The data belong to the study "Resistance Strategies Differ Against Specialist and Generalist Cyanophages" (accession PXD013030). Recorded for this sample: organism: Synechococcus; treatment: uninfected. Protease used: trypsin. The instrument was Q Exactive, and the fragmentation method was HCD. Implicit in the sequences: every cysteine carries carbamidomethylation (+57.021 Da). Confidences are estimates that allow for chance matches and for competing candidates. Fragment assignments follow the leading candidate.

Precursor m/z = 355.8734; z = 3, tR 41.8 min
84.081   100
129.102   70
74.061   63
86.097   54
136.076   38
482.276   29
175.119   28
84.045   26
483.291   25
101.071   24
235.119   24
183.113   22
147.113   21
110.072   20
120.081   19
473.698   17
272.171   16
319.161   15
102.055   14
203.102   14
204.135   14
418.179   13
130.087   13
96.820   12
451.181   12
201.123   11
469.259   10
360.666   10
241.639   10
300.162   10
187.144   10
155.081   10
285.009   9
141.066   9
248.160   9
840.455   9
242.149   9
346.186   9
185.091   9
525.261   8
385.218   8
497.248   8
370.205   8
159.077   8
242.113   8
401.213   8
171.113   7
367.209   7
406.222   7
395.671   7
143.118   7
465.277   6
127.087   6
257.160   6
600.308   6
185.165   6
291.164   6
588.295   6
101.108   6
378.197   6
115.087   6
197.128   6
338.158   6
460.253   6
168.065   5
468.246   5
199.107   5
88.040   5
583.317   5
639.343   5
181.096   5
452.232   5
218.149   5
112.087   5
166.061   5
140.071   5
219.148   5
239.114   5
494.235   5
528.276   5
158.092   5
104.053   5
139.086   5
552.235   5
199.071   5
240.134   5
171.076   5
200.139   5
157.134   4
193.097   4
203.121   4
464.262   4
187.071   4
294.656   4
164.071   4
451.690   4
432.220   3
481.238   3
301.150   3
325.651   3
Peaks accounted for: 74.061 y1^2+ | 84.081 K-NH3 immonium | 86.097 L/I immonium | 101.108 a1 | 110.072 H immonium | 129.102 y1-H2O | 130.087 y1-NH3 | 147.113 y1 | 241.639 y4^2+ | 242.113 int PGS | 242.149 b5^2+ | 248.160 y2 | 367.209 y3-H2O | 370.205 b4 | 385.218 y3 | 401.213 b8-NH3^2+ | 460.253 b9^2+ | 464.262 y4-H2O | 465.277 b5-H2O | 469.259 y9^2+ | 482.276 y4 | 483.291 b5 | 583.317 y5 | 840.455 y8
Peptide call: KPGSITPHTK (confidence 0.99)
Formula: C47H80N14O14
Calculated mass: 1064.5978 Da
Matched intensity: 44%
Cleavages seen: 8 of 9
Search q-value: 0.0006
Measured neutral mass: 1064.598 Da
Peptide ends: one end was not made by the enzyme
Order not shown by the fragments: G3-S4